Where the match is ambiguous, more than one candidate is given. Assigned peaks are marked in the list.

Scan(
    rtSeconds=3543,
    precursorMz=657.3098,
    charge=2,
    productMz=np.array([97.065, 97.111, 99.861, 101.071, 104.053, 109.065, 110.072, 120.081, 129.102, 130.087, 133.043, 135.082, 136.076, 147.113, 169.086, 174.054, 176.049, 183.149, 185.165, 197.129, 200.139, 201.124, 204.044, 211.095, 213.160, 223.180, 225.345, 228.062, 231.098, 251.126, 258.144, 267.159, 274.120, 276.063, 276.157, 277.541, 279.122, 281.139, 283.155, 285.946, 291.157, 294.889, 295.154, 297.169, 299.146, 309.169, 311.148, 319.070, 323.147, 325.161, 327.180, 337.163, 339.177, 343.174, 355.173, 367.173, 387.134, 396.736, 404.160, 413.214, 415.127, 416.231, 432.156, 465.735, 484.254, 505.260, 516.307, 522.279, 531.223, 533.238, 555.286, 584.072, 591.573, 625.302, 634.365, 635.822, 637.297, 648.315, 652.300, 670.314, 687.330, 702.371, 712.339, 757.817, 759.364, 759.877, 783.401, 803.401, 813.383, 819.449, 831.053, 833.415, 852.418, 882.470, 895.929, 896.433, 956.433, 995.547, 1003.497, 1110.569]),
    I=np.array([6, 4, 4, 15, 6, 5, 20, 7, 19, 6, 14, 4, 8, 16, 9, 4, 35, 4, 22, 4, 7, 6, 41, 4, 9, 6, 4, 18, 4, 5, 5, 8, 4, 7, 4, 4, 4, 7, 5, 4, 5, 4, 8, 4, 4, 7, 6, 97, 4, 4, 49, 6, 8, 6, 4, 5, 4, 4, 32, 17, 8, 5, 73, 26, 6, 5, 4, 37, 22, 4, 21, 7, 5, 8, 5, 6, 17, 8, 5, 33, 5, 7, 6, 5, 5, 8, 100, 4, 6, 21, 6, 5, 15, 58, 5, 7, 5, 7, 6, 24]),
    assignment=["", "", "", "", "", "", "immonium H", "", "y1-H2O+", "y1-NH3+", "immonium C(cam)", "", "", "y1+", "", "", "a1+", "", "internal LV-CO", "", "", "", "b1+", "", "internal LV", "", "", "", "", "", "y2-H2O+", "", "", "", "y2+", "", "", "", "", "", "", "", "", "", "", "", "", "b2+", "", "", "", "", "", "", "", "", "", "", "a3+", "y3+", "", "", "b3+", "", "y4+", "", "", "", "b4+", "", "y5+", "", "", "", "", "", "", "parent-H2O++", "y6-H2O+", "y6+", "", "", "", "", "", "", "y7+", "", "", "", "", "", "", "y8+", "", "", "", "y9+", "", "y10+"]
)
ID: [+43.0058]-C[+57.0215]DLVLDAAHEK
Certainty: 0.99
Elemental formula: C54H88N16O20S
Monoisotopic mass: 1312.6082 Da
Precursor error: -2.4 ppm
Cleavages seen: 10 of 10
Observed mass: 1312.605 Da

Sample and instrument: Source organism: Homo sapiens. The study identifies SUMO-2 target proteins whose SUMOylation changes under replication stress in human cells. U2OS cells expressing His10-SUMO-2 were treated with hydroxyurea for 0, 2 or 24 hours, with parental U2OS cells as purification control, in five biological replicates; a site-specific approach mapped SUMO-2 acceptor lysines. Conditions of this sample: strain: U2OS; extract: His10-SUMO-2 conjugate purification (denaturing). Protease used: trypsin. Tandem mass spectra were obtained by HCD.